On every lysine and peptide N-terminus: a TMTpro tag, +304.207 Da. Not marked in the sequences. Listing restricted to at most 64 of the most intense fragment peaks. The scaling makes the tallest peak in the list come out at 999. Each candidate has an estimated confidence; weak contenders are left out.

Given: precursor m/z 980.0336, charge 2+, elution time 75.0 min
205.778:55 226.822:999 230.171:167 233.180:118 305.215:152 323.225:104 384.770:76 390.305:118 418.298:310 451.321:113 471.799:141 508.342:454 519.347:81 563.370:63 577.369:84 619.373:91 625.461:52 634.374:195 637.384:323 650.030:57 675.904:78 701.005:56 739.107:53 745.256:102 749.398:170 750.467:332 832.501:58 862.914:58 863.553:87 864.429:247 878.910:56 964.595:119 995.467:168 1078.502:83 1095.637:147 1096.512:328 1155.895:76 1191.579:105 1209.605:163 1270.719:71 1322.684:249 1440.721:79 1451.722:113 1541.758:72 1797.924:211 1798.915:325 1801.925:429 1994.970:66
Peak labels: 451.321 [y1 +K] | 508.342 [y2 +G] | 637.384 [y3 +E] | 750.467 [y4 +I] | 863.553 [y5 +I] | 964.595 [y6 +T] | 1095.637 [y7 +M] | 1440.721 [y10 +DDD] | 1541.758 [y11 +T] | 418.298 [b1 +L] | 519.347 [b2 +T] | 634.374 [b3 +D] | 749.398 [b4 +D] | 864.429 [b5 +D] | 995.467 [b6 +M] | 1096.512 [b7 +T] | 1209.605 [b8 +I] | 1322.684 [b9 +I] | 1451.722 [b10 +E] | 619.373 [y3-H2O] | 1078.502 [b7-H2O] | 1191.579 [b8-H2O] | 390.305 [a1] | 305.215 [whole tag]
Top hit: LTDDDMTIIEGK
Match probability: 0.99
Molecular formula: C72[13C]14H145N15[15N]4O29S; Explained intensity: 55%; Backbone bonds with an ion: 11 of 11; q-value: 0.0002; Precursor neutral mass: 1958.053 Da; Order taken from the database: none

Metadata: The protease used was trypsin. These spectra were measured on Orbitrap Fusion Lumos.